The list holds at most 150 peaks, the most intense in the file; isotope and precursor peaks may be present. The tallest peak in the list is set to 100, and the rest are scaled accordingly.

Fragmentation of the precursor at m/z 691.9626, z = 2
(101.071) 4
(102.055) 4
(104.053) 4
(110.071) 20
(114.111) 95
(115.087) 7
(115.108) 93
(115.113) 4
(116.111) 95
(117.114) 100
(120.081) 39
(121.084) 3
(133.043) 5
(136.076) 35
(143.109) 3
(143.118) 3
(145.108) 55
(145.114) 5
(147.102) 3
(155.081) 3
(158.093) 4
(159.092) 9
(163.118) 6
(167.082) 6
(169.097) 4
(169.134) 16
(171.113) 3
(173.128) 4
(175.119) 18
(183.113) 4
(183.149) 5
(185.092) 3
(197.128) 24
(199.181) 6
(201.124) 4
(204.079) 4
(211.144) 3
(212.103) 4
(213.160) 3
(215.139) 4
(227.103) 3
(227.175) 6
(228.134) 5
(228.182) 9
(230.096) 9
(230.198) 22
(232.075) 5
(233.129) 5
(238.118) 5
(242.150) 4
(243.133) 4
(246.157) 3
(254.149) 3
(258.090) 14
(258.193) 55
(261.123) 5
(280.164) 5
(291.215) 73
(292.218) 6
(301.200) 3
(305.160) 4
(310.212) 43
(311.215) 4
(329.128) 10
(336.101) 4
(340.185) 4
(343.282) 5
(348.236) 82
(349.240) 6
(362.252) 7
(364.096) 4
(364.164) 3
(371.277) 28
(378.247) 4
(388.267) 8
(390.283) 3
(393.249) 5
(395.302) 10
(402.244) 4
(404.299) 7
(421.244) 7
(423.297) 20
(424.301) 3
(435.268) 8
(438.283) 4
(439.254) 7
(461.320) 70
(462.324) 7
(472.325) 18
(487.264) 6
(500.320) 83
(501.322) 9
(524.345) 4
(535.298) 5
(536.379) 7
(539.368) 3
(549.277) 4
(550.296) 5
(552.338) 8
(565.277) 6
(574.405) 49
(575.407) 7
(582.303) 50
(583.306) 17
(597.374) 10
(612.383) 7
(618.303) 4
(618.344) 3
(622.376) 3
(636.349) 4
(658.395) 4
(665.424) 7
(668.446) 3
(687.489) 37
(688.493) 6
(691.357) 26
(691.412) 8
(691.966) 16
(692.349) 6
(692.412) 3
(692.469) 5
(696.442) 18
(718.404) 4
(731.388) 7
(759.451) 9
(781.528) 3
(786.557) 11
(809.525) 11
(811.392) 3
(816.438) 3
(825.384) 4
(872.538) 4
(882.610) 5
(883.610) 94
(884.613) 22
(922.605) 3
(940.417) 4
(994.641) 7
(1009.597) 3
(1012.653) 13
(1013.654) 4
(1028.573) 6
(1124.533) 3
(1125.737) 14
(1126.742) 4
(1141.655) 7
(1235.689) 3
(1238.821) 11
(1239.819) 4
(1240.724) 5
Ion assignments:
291.215 y1 +K[iTRAQ4plex]
348.236 y2 +G
461.320 y3 +L
574.405 y4 +L
687.489 y5 +L
786.557 y6 +V
883.610 y7 +P
1012.653 y8 +E
1125.737 y9 +L
258.193 b1 +[iTRAQ4plex]-L
371.277 b2 +L
500.320 b3 +E
597.374 b4 +P
696.442 b5 +V
809.525 b6 +L
922.605 b7 +L
994.641 y8-H2O
230.198 a1
343.282 a2
472.325 a3
668.446 a5
781.528 a6
691.966 p++
143.118 int LG-CO
169.134 int PV-CO
171.113 int LG
197.128 int PV
199.181 int LL-CO
213.160 int VL
215.139 int LE-CO
227.103 int EP
227.175 int LL
243.133 int LE
310.212 int PVL
340.185 int LEP
423.297 int PVLL
439.254 int LEPV
536.379 int PVLLL
102.055 imm(E)
145.108 whole tag
114.111 reporter ion
115.108 reporter ion
115.113 reporter ion
116.111 reporter ion
117.114 reporter ion
292.218 y1 13C
311.215 int PVL 13C
349.240 y2 13C
424.301 int PVLL 13C
462.324 y3 13C
501.322 b3 13C
575.407 y4 13C
688.493 y5 13C
692.469 p++ 13C
884.613 y7 13C
1013.654 y8 13C
1126.742 y9 13C
Rank 1: [iTRAQ4plex]-LLEPVLLLGK[iTRAQ4plex] [99%]
PTMs: an iTRAQ 4-plex tag on the N-terminus and an iTRAQ 4-plex tag on K10 | Calculated mass: 1381.9152 Da | Mass error: -3.3 ppm | Share of listed intensity explained: 69% | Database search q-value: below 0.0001 | Taxon: Mus musculus | Neutral mass: 1381.911 Da

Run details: The sample material stems from Mus musculus. Experimental condition: material: sperm; itraq mix: Cmtm4 knockout and wild type. Protease used: trypsin. Instrument | Q Exactive.